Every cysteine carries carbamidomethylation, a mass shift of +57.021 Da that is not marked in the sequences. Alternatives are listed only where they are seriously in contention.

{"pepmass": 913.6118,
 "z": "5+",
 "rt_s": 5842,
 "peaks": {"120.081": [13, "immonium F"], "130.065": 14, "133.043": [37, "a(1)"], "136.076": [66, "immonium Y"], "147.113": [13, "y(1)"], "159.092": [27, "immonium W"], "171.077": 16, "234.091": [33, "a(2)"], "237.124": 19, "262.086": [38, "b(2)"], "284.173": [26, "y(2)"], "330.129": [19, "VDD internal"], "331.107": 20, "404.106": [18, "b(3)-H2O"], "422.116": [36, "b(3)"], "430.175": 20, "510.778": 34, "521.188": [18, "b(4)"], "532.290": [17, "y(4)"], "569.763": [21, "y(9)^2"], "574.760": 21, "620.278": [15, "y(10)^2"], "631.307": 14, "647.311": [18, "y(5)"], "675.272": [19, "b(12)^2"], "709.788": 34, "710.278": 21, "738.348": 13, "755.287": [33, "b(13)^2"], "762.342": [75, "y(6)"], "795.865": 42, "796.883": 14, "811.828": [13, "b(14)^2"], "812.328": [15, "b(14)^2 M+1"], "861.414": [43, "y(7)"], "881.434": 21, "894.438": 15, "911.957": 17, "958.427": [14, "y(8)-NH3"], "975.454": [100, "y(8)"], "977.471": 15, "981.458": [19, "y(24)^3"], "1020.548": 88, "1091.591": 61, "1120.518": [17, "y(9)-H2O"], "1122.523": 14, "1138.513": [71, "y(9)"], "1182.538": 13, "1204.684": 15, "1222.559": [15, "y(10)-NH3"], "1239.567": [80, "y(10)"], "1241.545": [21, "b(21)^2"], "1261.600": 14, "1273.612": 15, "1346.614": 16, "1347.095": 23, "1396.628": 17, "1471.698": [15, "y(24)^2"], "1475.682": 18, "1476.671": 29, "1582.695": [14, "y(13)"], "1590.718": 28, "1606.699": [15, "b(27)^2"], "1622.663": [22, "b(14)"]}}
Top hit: CTCVGN[Deamidated]GRGEWACIPYSQLRDQCIVDDITYNVN[Deamidated]DTFHK
Confidence: 75%

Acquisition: Species of origin: Mus musculus. The sample: material: extracellular matrix deposited by neonatal dermal fibroblasts; genotype: Spag17 heterozygous; extract: decellularized matrix, urea solubilized, deglycosylated, Lys-C/trypsin digest. Cleavage enzyme: trypsin. The instrument in this experiment was LTQ Orbitrap Velos.